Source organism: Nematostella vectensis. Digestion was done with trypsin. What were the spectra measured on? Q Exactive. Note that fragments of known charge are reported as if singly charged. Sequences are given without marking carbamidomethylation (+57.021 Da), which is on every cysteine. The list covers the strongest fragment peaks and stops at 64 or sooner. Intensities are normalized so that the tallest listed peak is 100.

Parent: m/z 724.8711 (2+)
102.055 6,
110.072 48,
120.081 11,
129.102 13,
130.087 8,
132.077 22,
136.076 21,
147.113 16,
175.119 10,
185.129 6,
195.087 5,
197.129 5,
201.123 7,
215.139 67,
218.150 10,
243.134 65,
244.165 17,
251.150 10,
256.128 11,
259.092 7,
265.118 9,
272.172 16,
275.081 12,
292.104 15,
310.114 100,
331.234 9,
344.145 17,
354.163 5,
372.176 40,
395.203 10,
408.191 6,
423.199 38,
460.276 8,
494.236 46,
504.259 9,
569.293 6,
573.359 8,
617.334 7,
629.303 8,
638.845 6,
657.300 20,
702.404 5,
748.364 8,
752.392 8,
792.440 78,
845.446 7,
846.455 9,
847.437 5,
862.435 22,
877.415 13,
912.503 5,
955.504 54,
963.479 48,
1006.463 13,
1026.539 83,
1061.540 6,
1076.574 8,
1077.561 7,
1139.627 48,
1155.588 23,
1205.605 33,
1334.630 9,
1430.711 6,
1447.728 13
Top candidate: DGHLAYPYFIPR (high)
PTMs: none
Chemical formula: C70H97N17O17
Precursor mass error: +1.9 ppm
Neutral mass: 1447.728 Da
Annotation:
110.072 → imm H
120.081 → imm F
136.076 → imm Y
175.119 → y1
185.129 → int. LA
195.087 → int. GH
251.150 → int. HL
272.172 → y2
292.104 → b3-H2O
310.114 → b3
395.203 → a4
408.191 → int. PYF
423.199 → b4
494.236 → b5
629.303 → a6
638.845 → y10^2
657.300 → b6
792.440 → y6
955.504 → y7
1026.539 → y8
1139.627 → y9